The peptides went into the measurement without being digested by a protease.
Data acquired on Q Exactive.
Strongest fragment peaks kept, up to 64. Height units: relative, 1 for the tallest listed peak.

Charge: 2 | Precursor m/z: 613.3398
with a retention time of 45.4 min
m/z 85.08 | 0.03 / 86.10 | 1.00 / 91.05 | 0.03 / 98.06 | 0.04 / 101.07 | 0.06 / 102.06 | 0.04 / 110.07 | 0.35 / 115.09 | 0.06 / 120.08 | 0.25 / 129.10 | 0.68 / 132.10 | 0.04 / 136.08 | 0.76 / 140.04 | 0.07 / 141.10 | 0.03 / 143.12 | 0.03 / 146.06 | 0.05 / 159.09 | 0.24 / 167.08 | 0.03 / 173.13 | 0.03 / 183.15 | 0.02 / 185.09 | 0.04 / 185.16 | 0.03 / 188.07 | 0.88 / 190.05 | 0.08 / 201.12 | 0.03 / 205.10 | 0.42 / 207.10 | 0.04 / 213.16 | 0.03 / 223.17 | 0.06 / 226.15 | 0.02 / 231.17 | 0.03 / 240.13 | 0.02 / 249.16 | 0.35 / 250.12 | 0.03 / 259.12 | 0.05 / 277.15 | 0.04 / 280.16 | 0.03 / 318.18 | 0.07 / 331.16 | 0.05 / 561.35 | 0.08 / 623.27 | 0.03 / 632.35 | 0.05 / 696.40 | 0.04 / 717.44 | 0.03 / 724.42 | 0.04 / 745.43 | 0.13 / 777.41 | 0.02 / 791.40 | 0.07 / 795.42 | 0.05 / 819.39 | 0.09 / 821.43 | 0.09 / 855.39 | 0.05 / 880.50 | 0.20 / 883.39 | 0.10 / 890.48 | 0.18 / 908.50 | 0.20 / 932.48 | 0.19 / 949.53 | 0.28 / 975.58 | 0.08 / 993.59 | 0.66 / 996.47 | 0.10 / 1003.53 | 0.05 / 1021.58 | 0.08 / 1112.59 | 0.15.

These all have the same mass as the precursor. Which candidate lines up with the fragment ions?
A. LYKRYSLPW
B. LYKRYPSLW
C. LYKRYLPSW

LYKRYPSLW, option B.

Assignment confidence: very strong, 99%
Ions assigned: 205.10: y1, 318.18: y2, 821.43: y6, 949.53: y7, 1112.59: y8, 277.15: b2, 561.35: b4, 724.42: b5, 908.50: b7, 1021.58: b8, 890.48: b7-H2O, 249.16: a2, 880.50: a7, 993.59: a8, 167.08: int(PS-H2O), 173.13: int(SL-CO), 185.09: int(PS), 201.12: int(SL), 86.10: L/I immonium, 136.08: Y immonium, 159.09: W immonium